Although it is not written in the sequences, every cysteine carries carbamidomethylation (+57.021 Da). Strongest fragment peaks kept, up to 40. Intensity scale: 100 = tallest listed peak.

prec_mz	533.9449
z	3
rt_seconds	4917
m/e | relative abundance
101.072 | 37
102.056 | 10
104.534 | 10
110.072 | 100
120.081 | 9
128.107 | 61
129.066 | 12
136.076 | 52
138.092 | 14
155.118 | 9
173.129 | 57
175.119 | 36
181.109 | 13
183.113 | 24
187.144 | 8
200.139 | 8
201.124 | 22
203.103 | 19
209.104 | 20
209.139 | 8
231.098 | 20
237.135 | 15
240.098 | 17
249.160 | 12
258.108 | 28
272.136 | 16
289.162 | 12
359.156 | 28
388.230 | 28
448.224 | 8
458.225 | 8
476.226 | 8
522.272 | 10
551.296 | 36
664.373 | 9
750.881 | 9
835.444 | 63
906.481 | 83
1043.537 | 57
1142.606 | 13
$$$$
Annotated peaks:
175.119  y(1)
289.162  y(2)
388.230  y(3)
551.296  y(4)
664.373  y(5)
835.444  y(7)
906.481  y(8)
1043.537  y(9)
522.272  y(9)++
1142.606  y(10)
750.881  y(13)++
201.124  b(2)
458.225  b(4)
272.136  y(2)-NH3
183.113  b(2)-H2O
173.129  a(2)
129.066  AG internal
181.109  HA-CO internal
203.103  TE-CO internal
209.104  HA internal
209.139  VH-CO internal
231.098  TE internal
237.135  VH internal
240.098  EQ-H2O internal
258.108  EQ internal
359.156  TEQ internal
101.072  imm(Q)
102.056  imm(E)
110.072  imm(H)
136.076  imm(Y)
Putative peptide: VTEQVHAGNLYVNR (secure, 99%)
Modifications: none | Molecular formula: C69H110N22O22 | Theoretical neutral mass: 1598.8165 Da | Precursor error: -2.3 ppm | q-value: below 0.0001 | Taxon: Bordetella bronchiseptica | Neutral mass: 1598.813 Da

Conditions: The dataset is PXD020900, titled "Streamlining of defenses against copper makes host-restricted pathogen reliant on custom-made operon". Taxon: Bordetella bronchiseptica. The proteins had been digested by trypsin. Mass spectrometer: Q Exactive.